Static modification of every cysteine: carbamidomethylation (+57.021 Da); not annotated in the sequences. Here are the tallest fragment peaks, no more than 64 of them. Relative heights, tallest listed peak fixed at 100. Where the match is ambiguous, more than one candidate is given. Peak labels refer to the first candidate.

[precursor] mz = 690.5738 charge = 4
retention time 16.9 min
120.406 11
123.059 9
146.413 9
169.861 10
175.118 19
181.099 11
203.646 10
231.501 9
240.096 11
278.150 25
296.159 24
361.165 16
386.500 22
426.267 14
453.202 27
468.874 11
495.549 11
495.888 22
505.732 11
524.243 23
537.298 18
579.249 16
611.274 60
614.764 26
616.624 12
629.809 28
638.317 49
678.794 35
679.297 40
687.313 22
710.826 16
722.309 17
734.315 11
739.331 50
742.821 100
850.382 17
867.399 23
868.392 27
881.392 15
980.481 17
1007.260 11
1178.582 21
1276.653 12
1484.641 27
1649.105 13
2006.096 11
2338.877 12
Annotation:
mz,ion
175.118,y1 +R
453.202,y3 +YD
524.243,y4 +A
611.274,y5 +S
739.331,y6 +Q
867.399,y7 +Q
980.481,y8 +L
1178.582,y10 +PT
638.317,y11^2 +P
505.732,b9^2
579.249,b10^2 +M(+15.99)
386.500,b10^3
614.764,b11^2 +A
678.794,b12^2 +Q
1484.641,b13 +Q
742.821,b13^2
495.549,b13^3
722.309,y6-NH3
361.165,y6-H2O^2
629.809,y11-NH3^2
734.315,b13-NH3^2
881.392,b16-H2O^2
278.150,internal PPT-H2O
296.159,internal PPT
537.298,internal PPTLQ
679.297,b12^2 M+1
Proposed sequence: ASHHHQSPQM(+15.99)AQQPPTLQQSAYDR
How sure: 0.99
Lower-ranked matches: -
Elemental formula: C115H175N39O39S | Theoretical neutral mass: 2758.2630 Da | Error: +1.1 ppm | Species: Caenorhabditis elegans | Precursor neutral mass: 2758.266 Da | Residues whose order the peaks leave open: A1-Q9, P15-T16, Y22-D23

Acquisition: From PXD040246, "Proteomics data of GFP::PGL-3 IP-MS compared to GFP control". The material is from Caenorhabditis elegans. Conditions of this sample: material: embryos; treatment: heat stress (26 °C); extract: GFP-Trap immunoprecipitation. Digestion enzyme: trypsin. Fragmentation was carried out by HCD, with Orbitrap Exploris 480 as the instrument.